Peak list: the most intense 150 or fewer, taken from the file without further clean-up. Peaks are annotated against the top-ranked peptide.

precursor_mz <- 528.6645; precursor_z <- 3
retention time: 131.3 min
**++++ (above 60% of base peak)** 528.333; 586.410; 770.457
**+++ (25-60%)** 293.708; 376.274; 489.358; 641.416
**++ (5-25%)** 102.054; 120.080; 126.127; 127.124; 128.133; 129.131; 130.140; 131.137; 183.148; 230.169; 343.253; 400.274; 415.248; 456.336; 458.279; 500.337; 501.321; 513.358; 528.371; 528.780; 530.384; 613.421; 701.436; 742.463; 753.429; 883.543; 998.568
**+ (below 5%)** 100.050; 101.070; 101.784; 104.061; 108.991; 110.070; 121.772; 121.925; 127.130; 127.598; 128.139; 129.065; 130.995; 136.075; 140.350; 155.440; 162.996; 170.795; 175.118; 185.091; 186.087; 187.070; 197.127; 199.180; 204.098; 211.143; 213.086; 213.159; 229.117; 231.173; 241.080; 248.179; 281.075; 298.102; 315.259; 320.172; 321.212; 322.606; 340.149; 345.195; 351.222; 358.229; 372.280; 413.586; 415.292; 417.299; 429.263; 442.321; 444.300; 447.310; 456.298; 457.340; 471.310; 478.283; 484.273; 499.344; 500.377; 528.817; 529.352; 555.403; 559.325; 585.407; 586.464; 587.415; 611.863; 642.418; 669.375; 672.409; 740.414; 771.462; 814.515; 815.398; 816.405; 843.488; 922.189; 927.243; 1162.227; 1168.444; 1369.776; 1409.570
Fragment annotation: 376.274 y(1) +K[TMT6plex], 489.358 y(2) +L, 586.410 y(3) +P, 293.708 y(3)²⁺, 701.436 y(4) +D, 351.222 y(4)²⁺, 814.515 y(5) +I, 343.253 b(1) +[TMT6plex]-L, 456.336 b(2) +L, 513.358 b(3) +G, 641.416 b(4) +Q, 770.457 b(5) +E, 883.543 b(6) +I, 998.568 b(7) +D, 753.429 b(5)-NH3, 315.259 a(1), 613.421 a(4), 742.463 a(5), 183.148 int PL-CO, 185.091 int DP-CO, 186.087 int GQ, 211.143 int PL, 213.086 int DP, 229.117 int ID, 101.070 immonium Q, 102.054 immonium E, 230.169 whole tag, 126.127 reporter ion, 127.124 reporter ion, 127.130 reporter ion, 128.133 reporter ion, 128.139 reporter ion, 129.131 reporter ion, 130.140 reporter ion, 131.137 reporter ion, 231.173 whole tag+i, 457.340 b(2)+i, 587.415 y(3)+i, 642.418 b(4)+i, 771.462 b(5)+i
Leading candidate: [TMT6plex]-LLGQEIDPLK[TMT6plex] - confident
Mods: a TMT 6/10/11-plex tag on the N-terminus and a TMT 6/10/11-plex tag on K10
Formula: C67[13C]8H128N14[15N]2O20
Calculated monoisotopic mass: 1582.9700 Da
Precursor mass error: +1.1 ppm
Protein: Aminotransferase class I/classII large domain-containing protein (KYAT1, A0ABI8AII4)
Residues whose order the peaks leave open: none

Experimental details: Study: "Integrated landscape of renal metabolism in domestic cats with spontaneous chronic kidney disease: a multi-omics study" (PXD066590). The sample is from Felis catus. Sample conditions: material: kidney cortex. The protease used was trypsin. Measured on Orbitrap Fusion Lumos.